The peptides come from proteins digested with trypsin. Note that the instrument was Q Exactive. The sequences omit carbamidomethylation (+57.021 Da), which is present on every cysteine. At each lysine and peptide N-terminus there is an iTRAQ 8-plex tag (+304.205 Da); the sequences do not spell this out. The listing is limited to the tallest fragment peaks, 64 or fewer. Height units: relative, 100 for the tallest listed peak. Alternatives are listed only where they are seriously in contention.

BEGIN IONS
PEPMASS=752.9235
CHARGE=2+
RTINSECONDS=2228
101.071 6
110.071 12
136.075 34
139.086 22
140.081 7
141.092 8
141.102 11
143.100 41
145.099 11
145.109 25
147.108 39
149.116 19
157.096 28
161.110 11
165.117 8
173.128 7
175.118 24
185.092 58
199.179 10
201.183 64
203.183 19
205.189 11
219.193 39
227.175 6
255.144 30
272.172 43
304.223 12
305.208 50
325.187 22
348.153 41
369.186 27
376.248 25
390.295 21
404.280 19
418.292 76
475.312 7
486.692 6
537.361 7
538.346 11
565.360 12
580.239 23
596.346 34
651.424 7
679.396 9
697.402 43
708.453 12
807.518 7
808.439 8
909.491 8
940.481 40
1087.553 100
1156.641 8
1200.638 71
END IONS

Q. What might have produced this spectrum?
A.
- IFNETPINPR - firm

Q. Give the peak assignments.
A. 1087.553 y9; 418.292 b1; 305.208 intact tag; 697.402 y6; 272.172 y2; 940.481 y8; 596.346 y5; 255.144 y2-NH3; 369.186 y3-NH3; 175.118 y1; 325.187 int(PIN); 390.295 a1; 565.360 b2; 679.396 b3; 909.491 b5; 808.439 b4; 537.361 a2; 651.424 a3

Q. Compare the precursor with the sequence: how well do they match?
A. Computed m/z 752.9249, giving -1.8 ppm error.